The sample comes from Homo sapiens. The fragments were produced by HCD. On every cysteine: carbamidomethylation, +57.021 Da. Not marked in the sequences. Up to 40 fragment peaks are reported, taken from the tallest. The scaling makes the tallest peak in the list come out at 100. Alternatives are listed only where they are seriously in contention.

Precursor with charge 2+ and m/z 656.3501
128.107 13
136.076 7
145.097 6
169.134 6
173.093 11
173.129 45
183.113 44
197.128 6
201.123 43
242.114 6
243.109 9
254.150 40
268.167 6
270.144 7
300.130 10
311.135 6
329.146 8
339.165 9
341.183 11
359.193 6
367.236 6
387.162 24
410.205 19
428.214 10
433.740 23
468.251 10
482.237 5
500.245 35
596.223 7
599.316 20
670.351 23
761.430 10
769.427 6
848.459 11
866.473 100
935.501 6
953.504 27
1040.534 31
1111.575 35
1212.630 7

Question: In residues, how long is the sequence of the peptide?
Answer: A total of 14 residues.

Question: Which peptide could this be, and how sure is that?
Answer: VTASSPVAVLSGHS
Certainty: 99%
Not ruled out: n/a

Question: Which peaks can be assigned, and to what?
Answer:
mz,ion
866.47,y9
173.13,a2
183.11,b2-H2O
201.12,b2
254.15,b3-H2O
500.25,y5
1111.58,y12
1040.53,y11
953.50,y10
387.16,y4
433.74,y9++
670.35,y7
599.32,y6
341.18,b4-H2O
848.46,y9-H2O
173.09,internal TA
428.21,b5-H2O
468.25,y10-H2O++
300.13,y3
243.11,y2
1212.63,y13
197.13,internal PV
145.10,internal TA-CO
169.13,internal PV-CO
935.50,y10-H2O
268.17,internal PVA
359.19,b4
769.43,y8
367.24,internal PVAV
482.24,y5-H2O

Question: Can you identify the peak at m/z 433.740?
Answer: That's y9++ at m/z 433.740, in other words the last 9 residues (PVAVLSGHS), charge 2+.

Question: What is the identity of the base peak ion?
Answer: At m/z 866.473: y9, corresponding to the last 9 residues (PVAVLSGHS), charge 1+.

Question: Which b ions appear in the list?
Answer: b2 and b4.